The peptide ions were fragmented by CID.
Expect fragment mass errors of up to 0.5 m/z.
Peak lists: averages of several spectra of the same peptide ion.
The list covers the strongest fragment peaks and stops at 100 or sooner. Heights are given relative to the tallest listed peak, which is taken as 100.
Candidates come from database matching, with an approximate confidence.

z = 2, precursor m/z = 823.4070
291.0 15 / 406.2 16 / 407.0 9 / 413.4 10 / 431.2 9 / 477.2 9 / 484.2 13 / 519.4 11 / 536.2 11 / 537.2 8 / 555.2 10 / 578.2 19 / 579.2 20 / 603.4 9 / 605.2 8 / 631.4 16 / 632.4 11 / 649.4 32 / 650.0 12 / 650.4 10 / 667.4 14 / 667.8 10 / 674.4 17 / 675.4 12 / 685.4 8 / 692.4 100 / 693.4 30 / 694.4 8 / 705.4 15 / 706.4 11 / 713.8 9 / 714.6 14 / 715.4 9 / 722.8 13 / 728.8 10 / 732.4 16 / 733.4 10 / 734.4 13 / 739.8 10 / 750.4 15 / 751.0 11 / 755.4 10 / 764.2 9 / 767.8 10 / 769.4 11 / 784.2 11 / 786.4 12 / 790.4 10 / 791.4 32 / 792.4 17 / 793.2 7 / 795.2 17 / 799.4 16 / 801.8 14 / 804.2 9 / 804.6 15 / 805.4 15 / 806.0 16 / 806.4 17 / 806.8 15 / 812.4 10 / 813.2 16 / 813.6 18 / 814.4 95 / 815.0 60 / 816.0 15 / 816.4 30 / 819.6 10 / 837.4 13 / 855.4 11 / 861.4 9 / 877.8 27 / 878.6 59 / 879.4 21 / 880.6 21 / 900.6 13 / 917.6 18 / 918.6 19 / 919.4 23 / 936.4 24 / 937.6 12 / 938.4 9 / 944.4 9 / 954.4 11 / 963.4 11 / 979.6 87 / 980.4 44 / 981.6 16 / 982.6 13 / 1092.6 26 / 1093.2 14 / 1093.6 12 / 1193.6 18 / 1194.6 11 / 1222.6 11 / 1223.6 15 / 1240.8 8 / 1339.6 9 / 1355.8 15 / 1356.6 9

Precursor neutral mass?
Take the m/z, subtract 1.00728, multiply what remains by 2, and you get 1644.799 Da.

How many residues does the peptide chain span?
Peptide length = 16 residues.

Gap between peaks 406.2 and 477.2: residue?
The difference is 71.0, which corresponds to alanine (A), residue mass 71.0.

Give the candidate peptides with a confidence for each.
1) FASFTITSVNTADSGK (confidence 99%)

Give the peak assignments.
406.2 = y4+, 477.2 = y5+, 536.2 = b5-H2O+, 578.2 = y6+, 649.4 = b6-H2O+, 667.4 = b6+, 674.4 = y7-H2O+, 692.4 = y7+, 693.4 = y7+ isotope, 750.4 = b7-H2O+, 791.4 = y8+, 792.4 = y8+ isotope, 814.4 = prec-H2O++, 855.4 = b8+, 861.4 = y9-NH3+, 878.6 = y9+, 879.4 = y9+ isotope, 979.6 = y10+, 980.4 = y10+ isotope, 1092.6 = y11+, 1193.6 = y12+, 1194.6 = y12+ isotope, 1223.6 = b12-NH3+

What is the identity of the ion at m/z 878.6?
mz=878.6; ion=y9+; description=the last 9 residues (SVNTADSGK), charge 1+